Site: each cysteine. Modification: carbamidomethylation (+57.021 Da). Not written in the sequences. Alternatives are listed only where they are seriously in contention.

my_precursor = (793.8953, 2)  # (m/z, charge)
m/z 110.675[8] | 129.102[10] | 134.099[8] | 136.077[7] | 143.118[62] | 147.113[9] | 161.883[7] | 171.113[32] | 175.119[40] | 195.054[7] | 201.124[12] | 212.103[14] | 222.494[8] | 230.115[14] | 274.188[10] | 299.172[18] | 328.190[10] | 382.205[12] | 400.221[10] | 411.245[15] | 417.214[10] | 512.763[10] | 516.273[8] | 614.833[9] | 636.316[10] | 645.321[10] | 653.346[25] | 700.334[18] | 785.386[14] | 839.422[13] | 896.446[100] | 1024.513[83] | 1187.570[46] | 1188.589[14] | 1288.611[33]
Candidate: GIQTYQGWNQHVR - 99%
PTMs: none
Theoretical neutral mass: 1585.7750 Da
Precursor error: +0.7 ppm
Matched intensity: 82%
Cleavages seen: 10 of 12
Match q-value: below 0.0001
Measured neutral mass: 1585.776 Da
Residues whose order the peaks leave open: G1-I2, N9-Q10
Peak labels:
ion	m/z
Y immonium	136.077
a2+	143.118
b2+	171.113
y1+	175.119
internal-QT-H2O	212.103
internal-QT	230.115
y2+	274.188
b3+	299.172
b4-H2O+	382.205
b4+	400.221
y3+	411.245
y8++	512.763
y5-NH3+	636.316
y5+	653.346
y11-NH3++	700.334
prec-NH3++	785.386
y6+	839.422
y7+	896.446
y8+	1024.513
y9+	1187.570
y10+	1288.611

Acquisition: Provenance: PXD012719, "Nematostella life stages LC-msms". The sample comes from Nematostella vectensis. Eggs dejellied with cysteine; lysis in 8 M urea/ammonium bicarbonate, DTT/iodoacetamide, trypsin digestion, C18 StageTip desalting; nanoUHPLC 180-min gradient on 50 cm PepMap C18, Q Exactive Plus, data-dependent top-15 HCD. Proteins were digested with trypsin. Ions fragmented via HCD.